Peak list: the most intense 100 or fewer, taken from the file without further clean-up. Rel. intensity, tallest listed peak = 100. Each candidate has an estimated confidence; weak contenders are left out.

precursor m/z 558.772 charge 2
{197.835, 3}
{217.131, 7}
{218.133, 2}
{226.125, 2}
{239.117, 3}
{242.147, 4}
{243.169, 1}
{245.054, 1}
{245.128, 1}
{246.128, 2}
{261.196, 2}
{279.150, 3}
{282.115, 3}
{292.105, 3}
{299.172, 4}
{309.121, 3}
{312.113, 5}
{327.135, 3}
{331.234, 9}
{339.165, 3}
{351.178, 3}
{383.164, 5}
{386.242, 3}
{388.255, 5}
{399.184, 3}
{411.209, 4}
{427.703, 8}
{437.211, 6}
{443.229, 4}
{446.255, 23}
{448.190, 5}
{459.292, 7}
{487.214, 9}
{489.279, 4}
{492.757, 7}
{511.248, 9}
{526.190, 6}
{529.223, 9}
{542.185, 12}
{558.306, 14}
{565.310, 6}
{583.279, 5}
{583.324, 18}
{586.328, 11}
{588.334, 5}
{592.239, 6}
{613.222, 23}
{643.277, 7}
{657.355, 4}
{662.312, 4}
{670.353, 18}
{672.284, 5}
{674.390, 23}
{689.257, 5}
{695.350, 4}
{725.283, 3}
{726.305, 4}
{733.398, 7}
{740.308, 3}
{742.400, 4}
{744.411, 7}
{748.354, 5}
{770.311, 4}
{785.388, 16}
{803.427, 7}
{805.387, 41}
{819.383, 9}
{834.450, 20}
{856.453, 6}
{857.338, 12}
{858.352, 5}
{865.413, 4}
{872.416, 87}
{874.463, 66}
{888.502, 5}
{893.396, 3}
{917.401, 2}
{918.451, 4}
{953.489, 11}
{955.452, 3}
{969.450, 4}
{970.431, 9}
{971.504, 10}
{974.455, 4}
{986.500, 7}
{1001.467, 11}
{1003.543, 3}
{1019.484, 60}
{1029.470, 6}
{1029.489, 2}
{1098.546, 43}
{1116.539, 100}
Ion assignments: 331.234 = y3+ +ALK, 446.255 = y4+ +N[Deamidated], 583.324 = y5+ +H, 670.353 = y6+ +S, 785.388 = y7+ +N[Deamidated], 872.416 = y8+ +S, 1019.484 = y9+ +F, 245.128 = b2+ +PF, 857.338 = b8+, 970.431 = b9+ +L, 243.169 = y2-NH3+, 427.703 = y8-H2O++, 1001.467 = y9-H2O+, 327.135 = b6-H2O++, 217.131 = a2+, 1116.539 = prec+, 218.133 = a2+ M+1
ID: PFSN[Deamidated]SHN[Deamidated]ALK
Match confidence: almost certain
Alternatives: n/a
Modifications: deamidation on N4 and deamidation on N7; Formula: C49H73N13O17; Calculated monoisotopic mass: 1115.5247 Da; Cleavages seen: 9 of 9; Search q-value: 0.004; Source protein: Creatine kinase B-type (CKB, P12277); Position in protein: 2-11; Protein's organism: Homo sapiens

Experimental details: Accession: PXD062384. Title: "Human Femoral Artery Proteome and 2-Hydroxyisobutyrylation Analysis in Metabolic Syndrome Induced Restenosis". Material from Homo sapiens was analysed. Proteolytic enzyme: trypsin. The instrument was timsTOF Pro. Charge deconvolution was applied to those fragments whose charge was readable.